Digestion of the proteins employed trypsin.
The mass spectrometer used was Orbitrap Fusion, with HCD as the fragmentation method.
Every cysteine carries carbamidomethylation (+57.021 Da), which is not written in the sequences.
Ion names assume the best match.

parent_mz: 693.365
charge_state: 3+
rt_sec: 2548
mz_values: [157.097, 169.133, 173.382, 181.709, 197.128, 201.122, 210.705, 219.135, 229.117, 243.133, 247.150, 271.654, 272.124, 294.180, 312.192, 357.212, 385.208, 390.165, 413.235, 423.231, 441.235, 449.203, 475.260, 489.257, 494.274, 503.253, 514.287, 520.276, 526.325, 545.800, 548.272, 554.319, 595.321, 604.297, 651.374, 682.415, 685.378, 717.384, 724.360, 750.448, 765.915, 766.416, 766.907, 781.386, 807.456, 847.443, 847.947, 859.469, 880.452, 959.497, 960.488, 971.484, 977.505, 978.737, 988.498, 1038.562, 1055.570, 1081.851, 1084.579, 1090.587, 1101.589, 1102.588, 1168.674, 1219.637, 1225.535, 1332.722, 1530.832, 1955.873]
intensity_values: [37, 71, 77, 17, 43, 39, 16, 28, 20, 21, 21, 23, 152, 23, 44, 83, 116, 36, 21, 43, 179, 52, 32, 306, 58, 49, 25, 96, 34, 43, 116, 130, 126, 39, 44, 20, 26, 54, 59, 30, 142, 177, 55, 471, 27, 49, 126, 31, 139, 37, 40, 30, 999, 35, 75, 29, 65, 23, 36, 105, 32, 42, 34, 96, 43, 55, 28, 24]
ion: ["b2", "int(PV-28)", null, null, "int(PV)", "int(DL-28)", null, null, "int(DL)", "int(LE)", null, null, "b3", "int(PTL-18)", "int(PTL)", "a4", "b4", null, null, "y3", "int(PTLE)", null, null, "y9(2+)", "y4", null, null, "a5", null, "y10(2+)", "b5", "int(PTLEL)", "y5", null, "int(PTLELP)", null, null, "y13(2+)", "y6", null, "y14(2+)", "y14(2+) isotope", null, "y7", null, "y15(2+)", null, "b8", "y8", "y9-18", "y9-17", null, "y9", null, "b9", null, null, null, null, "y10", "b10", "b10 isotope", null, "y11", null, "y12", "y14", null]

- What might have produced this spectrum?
  GVDLYPTLELPVGETATFR
Est. probability: 99%

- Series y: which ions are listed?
  y3, y4, y5, y6, y7, y8, y9, y10, y11, y12, y13, y14 and y15.

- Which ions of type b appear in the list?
  b2, b3, b4, b5, b8, b9 and b10.

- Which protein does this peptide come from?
  Cytochrome c oxidase subunit 2 (ctaC1, A0A0D8FYN9), residues 164 to 182.

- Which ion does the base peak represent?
  The ion y9 accounts for m/z 977.505: the last 9 residues (PVGETATFR), charge 1+.